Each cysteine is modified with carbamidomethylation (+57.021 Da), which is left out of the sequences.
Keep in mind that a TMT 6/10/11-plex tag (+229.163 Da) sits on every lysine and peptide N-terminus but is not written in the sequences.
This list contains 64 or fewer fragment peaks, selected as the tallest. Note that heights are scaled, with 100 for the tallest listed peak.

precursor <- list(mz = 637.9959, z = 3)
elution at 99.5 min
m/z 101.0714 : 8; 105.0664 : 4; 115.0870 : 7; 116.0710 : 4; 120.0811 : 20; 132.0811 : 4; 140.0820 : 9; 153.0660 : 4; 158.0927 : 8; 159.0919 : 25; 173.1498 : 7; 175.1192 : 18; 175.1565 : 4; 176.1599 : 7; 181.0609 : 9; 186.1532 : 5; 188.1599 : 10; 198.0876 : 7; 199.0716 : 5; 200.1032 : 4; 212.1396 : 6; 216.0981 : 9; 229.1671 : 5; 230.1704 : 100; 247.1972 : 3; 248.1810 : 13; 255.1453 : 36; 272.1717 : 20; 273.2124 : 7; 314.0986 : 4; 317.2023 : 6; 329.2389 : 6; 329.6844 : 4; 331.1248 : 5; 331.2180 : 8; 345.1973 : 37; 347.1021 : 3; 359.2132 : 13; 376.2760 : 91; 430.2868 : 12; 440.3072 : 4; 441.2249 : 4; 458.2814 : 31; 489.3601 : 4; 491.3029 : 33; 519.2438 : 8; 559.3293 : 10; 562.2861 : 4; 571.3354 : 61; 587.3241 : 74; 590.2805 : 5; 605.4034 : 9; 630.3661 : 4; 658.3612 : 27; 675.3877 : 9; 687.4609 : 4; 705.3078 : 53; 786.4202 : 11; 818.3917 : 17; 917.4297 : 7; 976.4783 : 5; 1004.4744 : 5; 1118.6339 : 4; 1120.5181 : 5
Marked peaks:
mz,ion
376.2760,y1+
491.3029,y2+
345.1973,b1+
458.2814,b2+
587.3241,b3+
658.3612,b4+
786.4202,b5+
317.2023,a1+
430.2868,a2+
559.3293,a3+
630.3661,a4+
331.1248,int(SQD)
101.0714,imm. Q
120.0811,imm. F
230.1704,intact tag
Possible identities:
1) DLEAQSQDGTFDK: high
Modifications: only the fixed ones
Molecular formula: C76[13C]8H132N18[15N]2O30
Explained intensity: 49%
Cleavages seen: 7 of 12
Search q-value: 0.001

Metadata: For digestion, trypsin was used. Instrument = Q Exactive HF; fragmentation = HCD.